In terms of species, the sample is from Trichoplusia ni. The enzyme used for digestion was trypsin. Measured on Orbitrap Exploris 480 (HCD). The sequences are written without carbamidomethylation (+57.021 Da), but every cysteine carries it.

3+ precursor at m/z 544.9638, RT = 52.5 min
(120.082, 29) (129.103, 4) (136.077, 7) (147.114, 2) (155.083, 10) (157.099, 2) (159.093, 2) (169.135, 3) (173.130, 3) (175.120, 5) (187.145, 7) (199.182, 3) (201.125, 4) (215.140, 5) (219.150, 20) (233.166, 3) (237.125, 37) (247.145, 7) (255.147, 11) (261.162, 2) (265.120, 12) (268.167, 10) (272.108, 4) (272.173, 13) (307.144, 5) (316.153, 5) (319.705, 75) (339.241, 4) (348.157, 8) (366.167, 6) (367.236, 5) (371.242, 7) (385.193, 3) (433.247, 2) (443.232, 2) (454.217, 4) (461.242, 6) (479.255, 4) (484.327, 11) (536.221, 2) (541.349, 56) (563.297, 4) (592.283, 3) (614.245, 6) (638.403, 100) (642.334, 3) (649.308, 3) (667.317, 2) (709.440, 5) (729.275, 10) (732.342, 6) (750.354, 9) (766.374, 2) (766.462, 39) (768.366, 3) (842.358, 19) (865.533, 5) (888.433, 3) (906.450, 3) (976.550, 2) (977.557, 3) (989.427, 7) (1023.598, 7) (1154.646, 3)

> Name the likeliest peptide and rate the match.
#1 TYTLMGTVGAPGLVPR (99%)

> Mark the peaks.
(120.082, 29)[unknown] (129.103, 4)[VG-CO internal] (136.077, 7)[imm Y] (147.114, 2)[unknown] (155.083, 10)[PG internal] (157.099, 2)[VG internal] (159.093, 2)[unknown] (169.135, 3)[unknown] (173.130, 3)[TV-CO internal] (175.120, 5)[y1] (187.145, 7)[TL-CO internal] (199.182, 3)[unknown] (201.125, 4)[TV internal] (215.140, 5)[TL internal] (219.150, 20)[unknown] (233.166, 3)[unknown] (237.125, 37)[a2] (247.145, 7)[unknown] (255.147, 11)[y2-NH3] (261.162, 2)[unknown] (265.120, 12)[b2] (268.167, 10)[PGL internal] (272.108, 4)[unknown] (272.173, 13)[y2] (307.144, 5)[unknown] (316.153, 5)[unknown] (319.705, 75)[y6²⁺] (339.241, 4)[unknown] (348.157, 8)[b3-H2O] (366.167, 6)[b3] (367.236, 5)[PGLV internal] (371.242, 7)[y3] (385.193, 3)[unknown] (433.247, 2)[unknown] (443.232, 2)[unknown] (454.217, 4)[unknown] (461.242, 6)[b4-H2O] (479.255, 4)[b4] (484.327, 11)[y4] (536.221, 2)[unknown] (541.349, 56)[y5] (563.297, 4)[unknown] (592.283, 3)[b5-H2O] (614.245, 6)[unknown] (638.403, 100)[y6] (642.334, 3)[unknown] (649.308, 3)[b6-H2O] (667.317, 2)[b6] (709.440, 5)[y7] (729.275, 10)[unknown] (732.342, 6)[unknown] (750.354, 9)[b7-H2O] (766.374, 2)[unknown] (766.462, 39)[y8] (768.366, 3)[b7] (842.358, 19)[unknown] (865.533, 5)[y9] (888.433, 3)[unknown] (906.450, 3)[b9-H2O] (976.550, 2)[unknown] (977.557, 3)[unknown] (989.427, 7)[unknown] (1023.598, 7)[y11] (1154.646, 3)[y12]

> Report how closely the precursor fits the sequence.
The mass error is -0.6 ppm, as the calculated m/z is 544.9641.

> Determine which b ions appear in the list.
b2, b3, b4, b6 and b7.